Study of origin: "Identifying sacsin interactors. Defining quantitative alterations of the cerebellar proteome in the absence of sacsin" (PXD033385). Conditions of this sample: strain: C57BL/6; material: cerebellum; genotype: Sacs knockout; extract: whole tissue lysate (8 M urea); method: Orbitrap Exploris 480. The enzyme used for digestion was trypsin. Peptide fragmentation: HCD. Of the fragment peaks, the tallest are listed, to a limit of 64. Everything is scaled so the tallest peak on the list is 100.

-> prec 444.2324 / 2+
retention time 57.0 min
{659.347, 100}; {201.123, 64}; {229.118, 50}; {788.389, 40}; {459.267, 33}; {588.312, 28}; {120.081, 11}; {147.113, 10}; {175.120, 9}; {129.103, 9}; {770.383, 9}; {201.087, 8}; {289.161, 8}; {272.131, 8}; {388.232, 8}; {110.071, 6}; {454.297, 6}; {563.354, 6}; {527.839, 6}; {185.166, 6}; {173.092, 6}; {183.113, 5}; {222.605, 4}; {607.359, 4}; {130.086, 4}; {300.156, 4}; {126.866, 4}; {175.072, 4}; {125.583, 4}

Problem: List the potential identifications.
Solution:
1) VEAEAVNR [0.99]

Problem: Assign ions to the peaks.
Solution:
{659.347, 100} [y6]; {201.123, 64} [a2]; {229.118, 50} [b2]; {788.389, 40} [y7]; {459.267, 33} [y4]; {588.312, 28} [y5]; {120.081, 11} [n/a]; {147.113, 10} [n/a]; {175.120, 9} [y1]; {129.103, 9} [n/a]; {770.383, 9} [y7-H2O]; {201.087, 8} [internal-EA]; {289.161, 8} [y2]; {272.131, 8} [y2-NH3]; {388.232, 8} [y3]; {110.071, 6} [n/a]; {454.297, 6} [n/a]; {563.354, 6} [n/a]; {527.839, 6} [n/a]; {185.166, 6} [n/a]; {173.092, 6} [internal-EA-CO]; {183.113, 5} [n/a]; {222.605, 4} [n/a]; {607.359, 4} [n/a]; {130.086, 4} [n/a]; {300.156, 4} [b3]; {126.866, 4} [n/a]; {175.072, 4} [n/a]; {125.583, 4} [n/a]

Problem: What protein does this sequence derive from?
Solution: Dihydropyrimidinase-related protein 2 (DPYSL2, Q16555, Homo sapiens), residues 231 to 238; the same sequence is also encoded elsewhere (other genes: 1).

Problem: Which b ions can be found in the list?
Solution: b2 and b3.

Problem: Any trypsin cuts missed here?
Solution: Missed cleavages: none.

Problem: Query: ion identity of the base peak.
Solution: The signal at m/z 659.347 is annotated y6: the last 6 residues (AEAVNR), charge 1+.